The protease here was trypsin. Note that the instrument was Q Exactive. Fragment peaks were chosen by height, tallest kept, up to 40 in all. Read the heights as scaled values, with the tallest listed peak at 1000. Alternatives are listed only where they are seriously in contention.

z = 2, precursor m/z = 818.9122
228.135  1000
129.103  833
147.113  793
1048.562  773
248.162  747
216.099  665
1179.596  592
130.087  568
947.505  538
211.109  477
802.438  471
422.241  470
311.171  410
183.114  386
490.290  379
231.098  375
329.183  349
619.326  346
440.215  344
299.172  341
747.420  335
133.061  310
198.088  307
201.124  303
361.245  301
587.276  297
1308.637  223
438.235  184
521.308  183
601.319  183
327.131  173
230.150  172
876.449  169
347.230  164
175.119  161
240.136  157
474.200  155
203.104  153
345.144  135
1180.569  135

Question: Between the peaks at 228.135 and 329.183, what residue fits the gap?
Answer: Delta = 101.048; match: threonine (T) (residue mass 101.048).

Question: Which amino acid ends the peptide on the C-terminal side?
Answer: The residue is lysine (K).

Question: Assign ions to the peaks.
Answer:
  147.113 y1
  248.162 y2
  361.245 y3
  490.290 y4
  619.326 y5
  747.420 y6
  947.505 y8
  1048.562 y9
  1179.596 y10
  1308.637 y11
  228.135 b2
  329.183 b3
  129.103 y1-H2O
  130.087 y1-NH3
  230.150 y2-H2O
  601.319 y5-H2O
  211.109 b2-NH3
  311.171 b3-H2O
  440.215 b4-H2O
  198.088 int. NT-H2O
  203.104 int. TE-CO
  216.099 int. NT
  231.098 int. TE
  327.131 int. NTE-H2O
  345.144 int. NTE

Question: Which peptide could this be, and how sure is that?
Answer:
  INTEMTAEKEELTK	confident

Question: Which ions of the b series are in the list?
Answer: b2 and b3.

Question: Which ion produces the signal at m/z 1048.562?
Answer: Identity of m/z 1048.562: y9 - the last 9 residues (TAEKEELTK), charge 1+.

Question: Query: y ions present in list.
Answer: y1, y2, y3, y4, y5, y6, y8, y9, y10 and y11.

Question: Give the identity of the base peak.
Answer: Peak m/z 228.135 -> b2: the first 2 residues (IN), charge 1+.